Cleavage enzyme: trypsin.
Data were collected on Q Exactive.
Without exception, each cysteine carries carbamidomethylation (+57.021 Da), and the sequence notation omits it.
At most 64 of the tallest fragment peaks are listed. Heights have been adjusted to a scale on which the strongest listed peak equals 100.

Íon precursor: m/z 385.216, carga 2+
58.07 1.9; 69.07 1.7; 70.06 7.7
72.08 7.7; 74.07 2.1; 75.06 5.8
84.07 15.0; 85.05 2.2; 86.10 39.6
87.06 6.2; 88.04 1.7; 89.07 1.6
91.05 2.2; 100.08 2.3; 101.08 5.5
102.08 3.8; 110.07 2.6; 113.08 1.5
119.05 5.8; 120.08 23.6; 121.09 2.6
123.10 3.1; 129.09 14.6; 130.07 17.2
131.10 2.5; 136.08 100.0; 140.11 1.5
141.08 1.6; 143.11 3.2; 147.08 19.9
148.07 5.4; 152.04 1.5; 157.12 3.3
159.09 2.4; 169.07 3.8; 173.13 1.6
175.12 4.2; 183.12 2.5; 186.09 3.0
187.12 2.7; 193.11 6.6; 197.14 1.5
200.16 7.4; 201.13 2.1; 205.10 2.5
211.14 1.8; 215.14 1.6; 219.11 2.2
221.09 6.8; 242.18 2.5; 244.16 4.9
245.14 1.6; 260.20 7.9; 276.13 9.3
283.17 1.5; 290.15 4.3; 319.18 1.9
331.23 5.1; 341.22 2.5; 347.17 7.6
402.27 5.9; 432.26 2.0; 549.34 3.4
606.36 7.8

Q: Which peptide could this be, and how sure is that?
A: YGFAALK
Confidence: probable

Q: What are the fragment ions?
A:
- immonium Y, 136.08
- immonium L/I, 86.10
- immonium F, 120.08
- GFA internal, 276.13
- y(2), 260.20
- y(6), 606.36
- GFAA internal, 347.17
- b(2), 221.09
- y(4), 402.27
- y(3), 331.23
- FAA internal, 290.15
- y(5), 549.34
- GF internal, 205.10
- FA internal, 219.11

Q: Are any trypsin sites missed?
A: No missed cleavages.